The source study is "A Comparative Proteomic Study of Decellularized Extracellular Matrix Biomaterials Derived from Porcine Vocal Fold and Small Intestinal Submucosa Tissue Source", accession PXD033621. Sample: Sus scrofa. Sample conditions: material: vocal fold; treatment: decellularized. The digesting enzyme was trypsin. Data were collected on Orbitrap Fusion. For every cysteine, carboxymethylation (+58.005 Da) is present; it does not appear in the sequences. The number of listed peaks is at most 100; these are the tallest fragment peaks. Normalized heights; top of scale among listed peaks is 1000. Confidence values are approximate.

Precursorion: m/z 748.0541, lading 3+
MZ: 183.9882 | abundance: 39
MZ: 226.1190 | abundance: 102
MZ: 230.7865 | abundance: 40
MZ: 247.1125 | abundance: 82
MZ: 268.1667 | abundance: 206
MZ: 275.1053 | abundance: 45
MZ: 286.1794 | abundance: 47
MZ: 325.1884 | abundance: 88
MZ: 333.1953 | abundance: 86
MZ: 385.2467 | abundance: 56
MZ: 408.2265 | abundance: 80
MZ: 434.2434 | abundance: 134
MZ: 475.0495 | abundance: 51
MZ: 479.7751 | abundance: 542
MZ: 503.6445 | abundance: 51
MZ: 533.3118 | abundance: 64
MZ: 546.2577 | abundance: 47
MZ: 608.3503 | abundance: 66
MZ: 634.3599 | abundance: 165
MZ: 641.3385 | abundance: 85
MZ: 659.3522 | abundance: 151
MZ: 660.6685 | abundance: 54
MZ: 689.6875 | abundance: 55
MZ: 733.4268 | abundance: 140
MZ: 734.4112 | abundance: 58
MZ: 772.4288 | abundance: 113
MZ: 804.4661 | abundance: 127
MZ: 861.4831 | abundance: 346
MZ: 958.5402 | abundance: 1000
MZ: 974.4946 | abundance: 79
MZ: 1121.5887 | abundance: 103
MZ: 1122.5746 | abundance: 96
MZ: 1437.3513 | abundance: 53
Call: ATLVCLISDFYPGAVTVTWK
Confidence: 99%
PTMs: only the fixed ones | Elemental formula: C105H160N22O30S | Precursor mass error: +0.6 ppm | Share of listed intensity explained: 86% | Backbone bonds with an ion: 15 of 19 | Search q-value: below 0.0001 | Measured neutral mass: 2241.140 Da | Stretches of unproven order: A1-L3, S8-D9, W19-K20
Annotation:
226.1190,int(PGA)
247.1125,int(CL-CO)
268.1667,b3-H2O
275.1053,int(CL)
286.1794,b3
325.1884,int(PGAV)
333.1953,y2
385.2467,b4
434.2434,y3
479.7751,y9++
533.3118,y4
546.2577,b5
634.3599,y5
641.3385,b6-H2O
659.3522,b6
733.4268,y6
772.4288,b7
804.4661,y7
861.4831,y8
958.5402,y9
974.4946,b9
1121.5887,y10